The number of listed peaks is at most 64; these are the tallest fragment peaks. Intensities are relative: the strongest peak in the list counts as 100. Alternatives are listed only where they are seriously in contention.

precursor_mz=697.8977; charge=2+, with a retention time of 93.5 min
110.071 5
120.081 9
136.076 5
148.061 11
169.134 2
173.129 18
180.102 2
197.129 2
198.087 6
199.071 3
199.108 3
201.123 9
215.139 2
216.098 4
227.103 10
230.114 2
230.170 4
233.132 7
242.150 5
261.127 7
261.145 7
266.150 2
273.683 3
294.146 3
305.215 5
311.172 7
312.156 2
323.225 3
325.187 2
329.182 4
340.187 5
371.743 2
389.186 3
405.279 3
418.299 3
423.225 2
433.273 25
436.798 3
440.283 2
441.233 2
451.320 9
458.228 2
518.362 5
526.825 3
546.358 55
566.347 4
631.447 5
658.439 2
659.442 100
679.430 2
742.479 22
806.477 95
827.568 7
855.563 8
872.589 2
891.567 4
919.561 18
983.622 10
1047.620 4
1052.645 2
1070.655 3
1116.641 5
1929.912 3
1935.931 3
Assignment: [TMTpro]-QLLM[Oxidation]LQSLE
Confidence in the match: 0.99
Modified residues: a TMTpro tag on the N-terminus and oxidation on M4 | Chemical formula: C55[13C]7H108N12[15N]2O19S | Calculated mass: 1393.7811 Da | Bonds covered: 8 of 8 | Species: Rattus norvegicus
Marked peaks:
y(1)	148.061
int SL-CO	173.129
int QS-H2O	198.087
int SL	201.123
int QS	216.098
int LM[Oxidation]-CO	233.132
int LQ	242.150
int LM[Oxidation]	261.127
y(2)	261.145
intact tag	305.215
int LQS-H2O	311.172
int LQS	329.182
int M[Oxidation]LQ	389.186
a(1)	405.279
b(1)	433.273
y(4)-H2O	458.228
a(2)	518.362
b(2)	546.358
a(3)	631.447
b(3)	659.442
b(4)-CH4SO	742.479
b(4)	806.477
b(5)-CH4SO	855.563
a(5)	891.567
b(5)	919.561
b(6)-CH4SO	983.622
b(6)	1047.620
b(7)-CH4SO	1070.655
b(7)-H2O	1116.641

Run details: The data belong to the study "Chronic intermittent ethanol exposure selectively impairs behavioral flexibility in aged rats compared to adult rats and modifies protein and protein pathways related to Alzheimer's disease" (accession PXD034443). The sample derives from Rattus norvegicus. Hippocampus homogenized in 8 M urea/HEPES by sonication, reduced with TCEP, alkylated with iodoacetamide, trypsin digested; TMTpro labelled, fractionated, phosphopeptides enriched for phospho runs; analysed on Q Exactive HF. Enzyme: trypsin. Spectrometer: Q Exactive HF.